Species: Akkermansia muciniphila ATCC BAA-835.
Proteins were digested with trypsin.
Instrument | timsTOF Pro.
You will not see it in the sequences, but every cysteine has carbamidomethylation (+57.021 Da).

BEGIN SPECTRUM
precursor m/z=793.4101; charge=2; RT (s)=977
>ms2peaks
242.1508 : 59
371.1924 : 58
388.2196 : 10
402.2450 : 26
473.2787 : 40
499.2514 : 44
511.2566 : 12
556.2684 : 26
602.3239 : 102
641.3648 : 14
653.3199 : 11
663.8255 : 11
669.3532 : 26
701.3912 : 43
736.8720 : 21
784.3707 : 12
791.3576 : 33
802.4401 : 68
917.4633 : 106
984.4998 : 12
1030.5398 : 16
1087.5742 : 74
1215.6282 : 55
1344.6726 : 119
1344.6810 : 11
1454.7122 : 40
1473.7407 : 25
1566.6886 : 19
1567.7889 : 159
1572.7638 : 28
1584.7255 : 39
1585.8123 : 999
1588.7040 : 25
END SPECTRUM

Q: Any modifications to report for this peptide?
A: No, nothing to report.

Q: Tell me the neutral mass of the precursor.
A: First m/z − 1.00728, then × 2: 1584.806 Da.

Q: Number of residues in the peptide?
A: Length: 14 residues.

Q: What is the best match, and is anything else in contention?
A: LQEQGLDTVEANLR, near certain, 99%

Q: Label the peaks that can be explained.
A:
* 402.2450 = y3 +NLR
* 473.2787 = y4 +A
* 602.3239 = y5 +E
* 701.3912 = y6 +V
* 802.4401 = y7 +T
* 917.4633 = y8 +D
* 1030.5398 = y9 +L
* 1087.5742 = y10 +G
* 1215.6282 = y11 +Q
* 1344.6726 = y12 +E
* 736.8720 = y13^2+ +Q
* 242.1508 = b2 +LQ
* 371.1924 = b3 +E
* 499.2514 = b4 +Q
* 556.2684 = b5 +G
* 669.3532 = b6 +L
* 784.3707 = b7 +D
* 984.4998 = b9 +TV
* 663.8255 = y12-18^2+
* 1454.7122 = y13-18
* 641.3648 = a6
* 1585.8123 = precursor

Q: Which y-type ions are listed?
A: y3, y4, y5, y6, y7, y8, y9, y10, y11, y12 and y13.

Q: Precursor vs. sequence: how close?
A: Compared with the calculated m/z (793.4127), the error amounts to -3.2 ppm.

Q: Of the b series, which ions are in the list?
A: b2, b3, b4, b5, b6, b7 and b9.

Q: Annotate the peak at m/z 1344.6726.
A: The m/z 1344.6726 peak is y12, meaning the last 12 residues (EQGLDTVEANLR), charge 1+.